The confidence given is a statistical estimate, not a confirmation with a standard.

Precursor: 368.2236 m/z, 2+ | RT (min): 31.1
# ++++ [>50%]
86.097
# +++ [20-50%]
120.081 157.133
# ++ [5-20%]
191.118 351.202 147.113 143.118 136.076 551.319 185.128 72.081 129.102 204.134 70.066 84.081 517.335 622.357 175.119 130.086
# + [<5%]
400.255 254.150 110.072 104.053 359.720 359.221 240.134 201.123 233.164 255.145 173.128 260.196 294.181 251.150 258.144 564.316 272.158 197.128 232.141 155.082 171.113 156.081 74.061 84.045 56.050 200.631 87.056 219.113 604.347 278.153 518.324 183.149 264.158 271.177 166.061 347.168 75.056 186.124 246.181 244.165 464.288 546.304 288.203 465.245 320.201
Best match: LASLFGK (99%)
PTMs: none
Formula: C35H58N8O9
Theoretical neutral mass: 734.4327 Da
Precursor error: -0.0 ppm
Share of listed intensity explained: 62%
Bonds covered: 6 of 6
Protein's organism: Psylliodes chrysocephalus
Precursor neutral mass: 734.433 Da
Annotation:
* 84.081 = imm(K-NH3)
* 86.097 = imm(L/I)
* 120.081 = imm(F)
* 129.102 = y(1)-H2O
* 130.086 = y(1)-NH3
* 147.113 = y(1)
* 157.133 = a(2)
* 173.128 = internal-SL-CO
* 185.128 = b(2)
* 186.124 = y(2)-H2O
* 201.123 = internal-SL
* 204.134 = y(2)
* 244.165 = a(3)
* 254.150 = b(3)-H2O
* 272.158 = b(3)
* 351.202 = y(3)
* 359.221 = precursor-H2O++
* 464.288 = y(4)
* 551.319 = y(5)
* 604.347 = y(6)-H2O
* 622.357 = y(6)

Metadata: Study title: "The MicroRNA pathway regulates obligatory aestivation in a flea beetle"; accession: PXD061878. Source species: Psylliodes chrysocephalus. Protease used: trypsin. MS instrument: Q Exactive | fragmentation: HCD.